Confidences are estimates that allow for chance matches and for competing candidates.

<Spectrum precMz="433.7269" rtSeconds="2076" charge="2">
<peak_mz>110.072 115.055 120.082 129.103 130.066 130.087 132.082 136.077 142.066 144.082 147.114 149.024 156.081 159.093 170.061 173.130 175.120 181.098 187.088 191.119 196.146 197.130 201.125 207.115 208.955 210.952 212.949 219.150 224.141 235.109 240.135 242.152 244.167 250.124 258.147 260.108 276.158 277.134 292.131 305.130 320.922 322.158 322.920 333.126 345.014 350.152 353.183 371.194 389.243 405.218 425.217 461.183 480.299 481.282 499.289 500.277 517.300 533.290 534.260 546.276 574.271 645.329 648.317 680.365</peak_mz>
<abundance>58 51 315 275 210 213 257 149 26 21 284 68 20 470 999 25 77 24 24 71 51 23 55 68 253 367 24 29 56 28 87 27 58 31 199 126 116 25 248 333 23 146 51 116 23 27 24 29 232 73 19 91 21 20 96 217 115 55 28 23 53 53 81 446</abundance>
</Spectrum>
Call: WYQLEK
Confidence: 0.99
Modifications: none
Monoisotopic mass: 865.4334 Da
Share of listed intensity explained: 42%
Cleavages seen: 5 of 5
Species: Homo sapiens
Measured neutral mass: 865.439 Da
Peak assignments:
mz,ion
147.114,y1
276.158,y2
389.243,y3
517.300,y4
680.365,y5
350.152,b2
129.103,y1-H2O
130.087,y1-NH3
258.147,y2-H2O
499.289,y4-H2O
500.277,y4-NH3
461.183,b3-NH3
574.271,b4-NH3
322.158,a2
425.217,precursor-NH3 2+
353.183,int QLE-H2O
371.194,int QLE
405.218,int YQL
534.260,int YQLE
136.077,imm Y
159.093,imm W

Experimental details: The sample comes from Homo sapiens. Enzyme used for proteolysis: trypsin. For these spectra the fragmentation method was HCD.